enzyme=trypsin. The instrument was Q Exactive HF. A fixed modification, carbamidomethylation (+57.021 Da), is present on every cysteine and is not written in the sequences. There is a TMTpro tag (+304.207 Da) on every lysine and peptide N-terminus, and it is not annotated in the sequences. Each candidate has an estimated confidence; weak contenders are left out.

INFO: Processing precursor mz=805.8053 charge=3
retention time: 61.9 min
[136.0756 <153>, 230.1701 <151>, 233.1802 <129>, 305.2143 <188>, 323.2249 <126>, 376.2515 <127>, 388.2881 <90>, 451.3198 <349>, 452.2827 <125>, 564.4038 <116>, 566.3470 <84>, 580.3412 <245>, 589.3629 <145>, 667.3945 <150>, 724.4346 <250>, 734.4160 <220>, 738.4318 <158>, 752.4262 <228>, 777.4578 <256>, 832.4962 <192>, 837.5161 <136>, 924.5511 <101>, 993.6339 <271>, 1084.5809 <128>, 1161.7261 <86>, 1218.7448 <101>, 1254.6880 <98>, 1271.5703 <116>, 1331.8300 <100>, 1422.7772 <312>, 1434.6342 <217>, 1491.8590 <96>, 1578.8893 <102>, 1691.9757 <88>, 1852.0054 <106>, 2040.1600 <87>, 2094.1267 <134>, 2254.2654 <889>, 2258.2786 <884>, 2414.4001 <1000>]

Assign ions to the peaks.
- y1 +K, 451.3198
- y2 +L, 564.4038
- y3 +C, 724.4346
- y4 +L, 837.5161
- y5 +S, 924.5511
- y6 +C, 1084.5809
- y8 +GL, 1254.6880
- y10 +PA, 1422.7772
- y14, 2040.1600
- b1 +A, 376.2515
- b5, 993.6339
- b7 +PA, 1161.7261
- b8 +G, 1218.7448
- b9 +L, 1331.8300
- b10 +C, 1491.8590
- b11 +S, 1578.8893
- b12 +L, 1691.9757
- b13 +C, 1852.0054
- whole tag, 305.2143

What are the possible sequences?
AAGGKPAGLCSLCLK (prob. 99%)

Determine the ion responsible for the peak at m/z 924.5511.
The identity of the m/z 924.5511 peak is y5: the last 5 residues (SLCLK), charge 1+.

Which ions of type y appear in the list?
y1, y2, y3, y4, y5, y6, y8, y10 and y14.

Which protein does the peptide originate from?
SRC kinase signaling inhibitor 1 (Srcin1, A0ABK0LET3), residues 46 to 60.